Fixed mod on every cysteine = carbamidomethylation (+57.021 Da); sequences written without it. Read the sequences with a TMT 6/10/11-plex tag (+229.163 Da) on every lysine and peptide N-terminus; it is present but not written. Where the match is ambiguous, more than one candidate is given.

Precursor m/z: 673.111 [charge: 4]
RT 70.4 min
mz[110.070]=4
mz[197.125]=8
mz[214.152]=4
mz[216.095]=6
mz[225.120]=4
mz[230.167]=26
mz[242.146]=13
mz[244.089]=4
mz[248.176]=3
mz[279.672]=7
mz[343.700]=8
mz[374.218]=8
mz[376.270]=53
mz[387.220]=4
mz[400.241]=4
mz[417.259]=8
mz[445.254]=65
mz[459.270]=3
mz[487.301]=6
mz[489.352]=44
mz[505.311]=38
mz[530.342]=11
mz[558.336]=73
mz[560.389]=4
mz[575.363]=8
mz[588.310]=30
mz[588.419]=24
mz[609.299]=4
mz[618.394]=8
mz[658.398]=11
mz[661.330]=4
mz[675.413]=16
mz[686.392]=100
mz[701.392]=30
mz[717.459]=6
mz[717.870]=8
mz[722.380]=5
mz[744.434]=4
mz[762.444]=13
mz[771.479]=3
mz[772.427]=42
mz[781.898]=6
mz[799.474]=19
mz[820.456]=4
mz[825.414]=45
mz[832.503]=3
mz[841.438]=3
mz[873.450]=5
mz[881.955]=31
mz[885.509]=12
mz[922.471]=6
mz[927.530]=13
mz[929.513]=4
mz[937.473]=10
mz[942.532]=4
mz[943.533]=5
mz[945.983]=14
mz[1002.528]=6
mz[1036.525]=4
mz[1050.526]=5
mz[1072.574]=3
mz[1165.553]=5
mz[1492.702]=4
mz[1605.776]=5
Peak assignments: 376.270 (y1 +K), 505.311 (y2 +E), 618.394 (y3 +L), 675.413 (y4 +G), 762.444 (y5 +S), 922.471 (y6 +C), 1050.526 (y7 +Q), 1165.553 (y8 +D), 661.330 (y9^2 +R), 717.870 (y10^2 +L), 781.898 (y11^2 +Q), 825.414 (y12^2 +S), 881.955 (y13^2 +L), 588.310 (y13^3), 945.983 (y14^2 +Q), 1002.528 (y15^2 +L), 374.218 (b2 +GS), 445.254 (b3 +A), 558.336 (b4 +L), 686.392 (b5 +Q), 799.474 (b6 +L), 927.530 (b7 +Q), 820.456 (b13^2), 1036.525 (b17^2), 487.301 (y2-18), 744.434 (y5-18), 873.450 (y13-17^2), 937.473 (y14-17^2), 417.259 (a3), 530.342 (a4), 658.398 (a5), 771.479 (a6), 214.152 (int LQ-28), 216.095 (int SQ), 242.146 (int LQ), 244.089 (int DQ), 230.167 (intact tag)
Ranked matches:
#1 GSALQLQLSQLRDQCSGLEK (confidence 0.99)
Theoretical neutral mass: 2688.4634 Da; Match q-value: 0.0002; Source protein: RUN and FYVE domain-containing protein 1 (Rufy1, Q8BIJ7); Taxon: Mus musculus; Residues whose order the peaks leave open: G1-S2
Likely co-fragmented peptide: ASAELALGENNEVLK/3 at m/z 672.71, with 459.270 (b3), 489.352 (y2), 588.419 (y3), 701.392 (b5), 717.459 (y4), 772.427 (b6), 885.509 (b7), 942.532 (b8)

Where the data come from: Species sampled: Mus musculus. Conditions of this sample: run type: fraction series; material: striatum; mixed conditions: vehicle + L-dopa and sitagliptin + L-dopa; fraction: fraction 11. The proteins had been digested by trypsin. Fragmentation: HCD; instrument: Orbitrap Exploris 240.